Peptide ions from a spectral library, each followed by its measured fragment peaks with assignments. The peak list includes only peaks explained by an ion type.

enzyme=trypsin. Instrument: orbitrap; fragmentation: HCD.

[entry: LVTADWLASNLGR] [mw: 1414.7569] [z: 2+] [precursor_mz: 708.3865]
m/z (Th)   rel. int.  assignment
--------------------------------
159.091    212        W immonium
173.129    747        int(VT-CO)
175.119    124        y1
185.165    869        a2
201.124    199        int(VT)
213.160    578        b2
288.119    282        int(TAD)
296.198    106        b3-H2O
302.113    96         int(DW)
314.208    145        b3
546.298    432        y5
617.336    958        y6
730.422    688        y7
916.501    663        y8
939.494    123        b9-H2O
1031.520   596        y9
1102.562   334        y10
1203.611   999        y11
Reliability: 99%

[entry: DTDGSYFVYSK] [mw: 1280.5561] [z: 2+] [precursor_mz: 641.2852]
m/z (Th)   rel. int.  assignment
--------------------------------
120.081    105        F immonium
129.102    200        y1-H2O
130.086    114        y1-NH3
136.075    301        Y immonium
147.112    213        y1
173.056    76         int(DG)
189.087    999        a2
199.071    535        b2-H2O
216.134    83         y2-H2O
217.082    536        b2
234.145    503        y2
251.102    68         int(SY)
260.088    58         int(DGS)
311.138    88         int(YF)
314.098    144        b3-H2O
397.208    606        y3
410.209    58         int(YFV)
455.190    91         int(GSYF)
496.274    191        y4
643.345    214        y5
806.405    151        y6
950.463    171        y8
1065.483   212        y9
Reliability: 99%

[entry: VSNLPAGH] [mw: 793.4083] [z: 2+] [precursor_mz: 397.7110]
m/z (Th)   rel. int.  assignment
--------------------------------
156.076    303        y1
159.114    250        a2
169.098    74         b2-H2O
187.109    147        b2
202.084    100        int(SN)
213.099    337        y2
283.141    67         b3-H2O
284.137    105        y3
301.151    189        b3
381.188    999        y4
494.273    153        y5
678.329    61         y7-NH3
695.344    296        y7
Reliability: 99%